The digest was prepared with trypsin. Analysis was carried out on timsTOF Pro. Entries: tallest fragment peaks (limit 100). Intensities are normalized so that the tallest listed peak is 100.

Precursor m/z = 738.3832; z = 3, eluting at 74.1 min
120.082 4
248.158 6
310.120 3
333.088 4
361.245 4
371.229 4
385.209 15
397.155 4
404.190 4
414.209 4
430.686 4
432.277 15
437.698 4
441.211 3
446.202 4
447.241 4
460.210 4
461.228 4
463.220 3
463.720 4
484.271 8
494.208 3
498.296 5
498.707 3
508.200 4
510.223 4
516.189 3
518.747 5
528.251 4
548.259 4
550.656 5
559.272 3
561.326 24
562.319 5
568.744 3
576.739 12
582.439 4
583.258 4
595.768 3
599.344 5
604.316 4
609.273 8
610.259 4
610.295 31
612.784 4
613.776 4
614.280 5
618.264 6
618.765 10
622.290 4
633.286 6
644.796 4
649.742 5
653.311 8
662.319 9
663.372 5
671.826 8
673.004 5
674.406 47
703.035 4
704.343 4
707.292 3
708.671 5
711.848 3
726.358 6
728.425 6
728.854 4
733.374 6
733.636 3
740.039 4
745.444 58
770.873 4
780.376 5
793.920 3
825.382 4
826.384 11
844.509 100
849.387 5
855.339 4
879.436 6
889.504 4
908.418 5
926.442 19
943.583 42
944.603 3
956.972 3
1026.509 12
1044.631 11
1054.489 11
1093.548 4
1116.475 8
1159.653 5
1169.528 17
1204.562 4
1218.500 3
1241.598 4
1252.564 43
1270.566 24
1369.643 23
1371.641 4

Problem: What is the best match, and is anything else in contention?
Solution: KYGGGFQSTQDTVVALEALTK
Match confidence: firm

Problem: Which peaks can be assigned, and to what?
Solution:
  248.158 y2
  361.245 y3
  432.277 y4
  561.326 y5
  674.406 y6
  745.444 y7
  844.509 y8
  943.583 y9
  1044.631 y10
  1159.653 y11
  610.295 b6
  825.382 b8
  926.442 b9
  463.720 b9++
  1054.489 b10
  1169.528 b11
  1270.566 b12
  1369.643 b13
  728.425 y7-NH3
  793.920 y15-NH3++
  446.202 b5-NH3
  404.190 b8-H2O++
  908.418 b9-H2O
  518.747 b10-H2O++
  1252.564 b12-H2O
  726.358 b14-NH3++
  371.229 int. TVVA
  385.209 int. ALEA
  120.082 F immonium

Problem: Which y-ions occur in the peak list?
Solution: y2, y3, y4, y5, y6, y7, y8, y9, y10 and y11.

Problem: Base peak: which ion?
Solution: The peak at m/z 844.509 is assigned to y8, which represents the last 8 residues (VALEALTK), charge 1+.

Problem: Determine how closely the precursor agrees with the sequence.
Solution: Computed m/z 738.3865, giving -4.4 ppm error.